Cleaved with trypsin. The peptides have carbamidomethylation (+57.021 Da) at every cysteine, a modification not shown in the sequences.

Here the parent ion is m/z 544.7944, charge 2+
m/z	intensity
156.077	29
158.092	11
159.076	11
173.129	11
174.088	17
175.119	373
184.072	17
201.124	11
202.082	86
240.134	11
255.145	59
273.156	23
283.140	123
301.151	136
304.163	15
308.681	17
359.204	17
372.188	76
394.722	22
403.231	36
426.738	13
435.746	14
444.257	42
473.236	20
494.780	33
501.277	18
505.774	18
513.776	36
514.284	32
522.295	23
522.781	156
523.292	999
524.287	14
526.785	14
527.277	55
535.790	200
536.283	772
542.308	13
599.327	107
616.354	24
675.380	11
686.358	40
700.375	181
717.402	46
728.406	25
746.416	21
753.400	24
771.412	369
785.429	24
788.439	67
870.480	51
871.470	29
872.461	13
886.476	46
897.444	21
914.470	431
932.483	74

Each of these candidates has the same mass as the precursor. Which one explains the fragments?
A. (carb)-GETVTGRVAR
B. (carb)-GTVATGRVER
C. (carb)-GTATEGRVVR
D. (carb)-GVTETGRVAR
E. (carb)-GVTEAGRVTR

Answer: B
Per candidate, the matched b and y ions number 3 for A, 18 for B, 5 for C, 6 for D and 6 for E.

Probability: 85%
Ion assignments: {"y1-NH3": 158.09, "internal TG": 159.08, "internal TV-CO": 173.13, "a2": 174.09, "y1": 175.12, "b2-H2O": 184.07, "internal TV": 201.12, "b2": 202.08, "a3": 273.16, "b3-H2O": 283.14, "b3": 301.15, "y2": 304.16, "y5(2+)": 308.68, "y6(2+)": 359.20, "b4": 372.19, "y7(2+)": 394.72, "y3": 403.23, "y8-NH3(2+)": 435.75, "y8(2+)": 444.26, "b5": 473.24, "y9(2+)": 494.78, "p-H2O(2+)": 535.79, "p-NH3(2+)": 536.28, "y4-NH3": 542.31, "y5-NH3": 599.33, "y5": 616.35, "b7": 686.36, "y6-NH3": 700.38, "y6": 717.40, "y7-NH3": 771.41, "b8": 785.43, "y7": 788.44, "y8-NH3": 870.48, "a9": 886.48, "b9-NH3": 897.44, "b9": 914.47}